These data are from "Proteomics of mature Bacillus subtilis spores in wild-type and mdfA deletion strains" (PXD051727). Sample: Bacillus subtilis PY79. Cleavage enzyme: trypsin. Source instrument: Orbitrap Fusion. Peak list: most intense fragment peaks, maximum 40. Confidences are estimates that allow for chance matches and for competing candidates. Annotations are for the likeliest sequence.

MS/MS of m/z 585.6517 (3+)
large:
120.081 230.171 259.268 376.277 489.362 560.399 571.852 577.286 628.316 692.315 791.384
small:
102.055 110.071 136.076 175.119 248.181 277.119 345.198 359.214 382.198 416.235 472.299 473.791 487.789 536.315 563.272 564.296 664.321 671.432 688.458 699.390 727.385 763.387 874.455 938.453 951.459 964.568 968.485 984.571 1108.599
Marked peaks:
376.277: y1 +K(+229.16)
489.362: y2 +L
560.399: y3 +A
688.458: y4 +Q
964.568: y6 +FE
345.198: b1 +(+229.16)-D
416.235: b2 +A
563.272: b3 +M(+15.99)
692.315: b4 +E
791.384: b5 +V
938.453: b6 +F
671.432: y4-NH3
628.316: b4-CH4SO
727.385: b5-CH4SO
874.455: b6-CH4SO
664.321: a4
763.387: a5
277.119: FE internal
102.055: immonium E
120.081: immonium F
230.171: cleaved tag
Rank 1: (+229.16)-DAM(+15.99)EVFEQALK(+229.16)
Estimated confidence: very high
Other candidates: none
Formula: C72[13C]8H129N15[15N]2O24S
Calculated monoisotopic mass: 1753.9326 Da
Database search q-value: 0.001
Protein's organism: Bacillus subtilis
Cleavage: one end was not made by the enzyme